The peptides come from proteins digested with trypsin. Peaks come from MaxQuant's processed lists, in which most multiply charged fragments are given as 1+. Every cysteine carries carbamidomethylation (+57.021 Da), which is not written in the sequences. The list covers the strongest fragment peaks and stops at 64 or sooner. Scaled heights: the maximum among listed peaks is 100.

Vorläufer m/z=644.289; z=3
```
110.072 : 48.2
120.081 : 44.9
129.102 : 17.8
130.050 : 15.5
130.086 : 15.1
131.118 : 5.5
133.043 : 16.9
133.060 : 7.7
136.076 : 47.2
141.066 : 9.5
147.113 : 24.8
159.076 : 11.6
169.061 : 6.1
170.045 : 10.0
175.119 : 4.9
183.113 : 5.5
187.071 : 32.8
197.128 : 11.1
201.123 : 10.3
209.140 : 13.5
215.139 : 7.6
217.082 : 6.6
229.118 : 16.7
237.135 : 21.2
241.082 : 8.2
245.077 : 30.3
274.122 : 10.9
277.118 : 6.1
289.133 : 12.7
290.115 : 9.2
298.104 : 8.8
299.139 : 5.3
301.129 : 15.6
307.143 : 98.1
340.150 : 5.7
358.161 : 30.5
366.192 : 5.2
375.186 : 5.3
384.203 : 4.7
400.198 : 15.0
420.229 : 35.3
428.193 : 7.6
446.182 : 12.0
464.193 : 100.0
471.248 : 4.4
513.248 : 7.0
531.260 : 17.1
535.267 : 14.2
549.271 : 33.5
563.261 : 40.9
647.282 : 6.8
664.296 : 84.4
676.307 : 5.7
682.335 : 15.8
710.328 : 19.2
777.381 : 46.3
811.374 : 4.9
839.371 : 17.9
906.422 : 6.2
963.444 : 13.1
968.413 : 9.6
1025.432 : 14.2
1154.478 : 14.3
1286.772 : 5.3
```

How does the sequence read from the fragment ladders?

The precursor appears at m/z 644.289 with charge 3+; its neutral mass is 1929.845 Da.

y-ion series, C-terminus onward, starting at 19.018 (water plus a proton):
y1 147.113: +128.095 = K
y2 307.143: +160.030 = C(+57.02)
y3 420.229: +113.086 = L/I
y4 549.271: +129.042 = E
y5 664.296: +115.025 = D
y6 777.381: +113.085 = L/I
y7 906.422: +129.041 = E
y8 963.444: +57.022 = G
From the final y ion to the full peptide (MH+): 967.41 = a gap, left open

b series from the N-terminal end, starting value H+ (1.007):
b(n) 464.193: +463.186 = a gap, left open
b(n) 563.261: +99.068 = V
b(n) 710.328: +147.067 = F
b(n) 839.371: +129.043 = E
b(n) 968.413: +129.042 = E
b(n) 1025.432: +57.019 = G
b(n) 1154.478: +129.046 = E

That gives (463.186 Da)VFEEGELDELCK; these steps do not settle the rest. Any L could be I.

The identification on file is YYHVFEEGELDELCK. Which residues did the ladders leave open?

- YYH: calculated 463.186, observed 463.186
The whole peptide comes to 1929.845 Da, against 1929.845 measured.

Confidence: 0.99
Fragment ions: 110.072 [imm. H], 120.081 [imm. F], 129.102 [y1-H2O], 130.086 [y1-NH3], 133.043 [imm. C(cam)], 136.076 [imm. Y], 147.113 [y1], 159.076 [internal-EG-CO], 169.061 [internal-EG-H2O], 187.071 [internal-EG], 201.123 [internal-LD-CO], 209.140 [internal-HV-CO], 217.082 [internal-DE-CO], 229.118 [internal-LD], 237.135 [internal-HV], 245.077 [internal-DE], 274.122 [internal-LC], 277.118 [internal-FE], 289.133 [y2-H2O], 290.115 [y2-NH3], 299.139 [a2], 301.129 [internal-YH], 307.143 [y2], 340.150 [internal-ELD-H2O], 358.161 [internal-ELD], 384.203 [internal-HVF], 400.198 [internal-YHV], 420.229 [y3], 446.182 [b3-H2O], 464.193 [b3], 471.248 [internal-LDEL], 513.248 [internal-HVFE], 531.260 [y4-H2O], 535.267 [a4], 549.271 [y4], 563.261 [b4], 664.296 [y5], 682.335 [a5], 710.328 [b5], 777.381 [y6], 811.374 [a6], 839.371 [b6], 906.422 [y7], 963.444 [y8], 968.413 [b7], 1025.432 [b8], 1154.478 [b9]